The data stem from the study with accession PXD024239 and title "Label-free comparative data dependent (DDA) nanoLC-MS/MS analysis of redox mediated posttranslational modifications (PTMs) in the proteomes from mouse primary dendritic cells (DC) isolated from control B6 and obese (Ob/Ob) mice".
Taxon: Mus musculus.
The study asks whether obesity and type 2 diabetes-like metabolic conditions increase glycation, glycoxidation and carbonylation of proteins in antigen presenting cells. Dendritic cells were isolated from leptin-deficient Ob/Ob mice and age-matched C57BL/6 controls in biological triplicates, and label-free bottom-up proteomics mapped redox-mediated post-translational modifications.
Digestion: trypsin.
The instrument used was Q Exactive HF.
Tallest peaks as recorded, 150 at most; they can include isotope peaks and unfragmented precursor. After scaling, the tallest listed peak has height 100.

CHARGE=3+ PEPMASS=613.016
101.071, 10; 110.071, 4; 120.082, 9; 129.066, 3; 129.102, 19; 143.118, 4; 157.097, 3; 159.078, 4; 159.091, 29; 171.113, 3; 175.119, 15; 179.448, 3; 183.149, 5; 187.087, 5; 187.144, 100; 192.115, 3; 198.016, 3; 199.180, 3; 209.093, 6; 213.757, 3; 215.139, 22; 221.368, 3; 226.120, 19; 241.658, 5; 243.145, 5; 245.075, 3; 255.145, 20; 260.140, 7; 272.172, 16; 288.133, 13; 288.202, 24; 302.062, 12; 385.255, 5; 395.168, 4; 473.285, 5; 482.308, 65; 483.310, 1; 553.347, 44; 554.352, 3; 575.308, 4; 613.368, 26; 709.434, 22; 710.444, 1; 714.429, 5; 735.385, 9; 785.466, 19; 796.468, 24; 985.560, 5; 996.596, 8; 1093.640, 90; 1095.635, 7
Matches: {"TLTWNKPSLSGVAPLPR": "99%"}
Modifications: none | Chemical formula: C84H137N23O23 | Calculated mass: 1836.0258 Da | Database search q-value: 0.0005 | From protein: Host cell factor 1 (Hcfc1, Q61191) | Position in protein: 239-255 | Peptide ends: one end was not made by the enzyme
Marked peaks: 129.102 int GV-CO | 143.118 int VA-CO | 157.097 int GV | 159.091 Imm-W | 171.113 int VA | 175.119 y1 | 187.144 a2 | 215.139 b2 | 241.658 y4(2+) | 243.145 int NK | 255.145 y2-NH3 | 260.140 int TW-CO | 272.172 y2 | 288.133 int TW | 385.255 y3 | 482.308 y4 | 483.310 y4 13C | 553.347 y5 | 554.352 y5 13C | 709.434 y7 | 796.468 y8 | 996.596 y10 | 1093.640 y11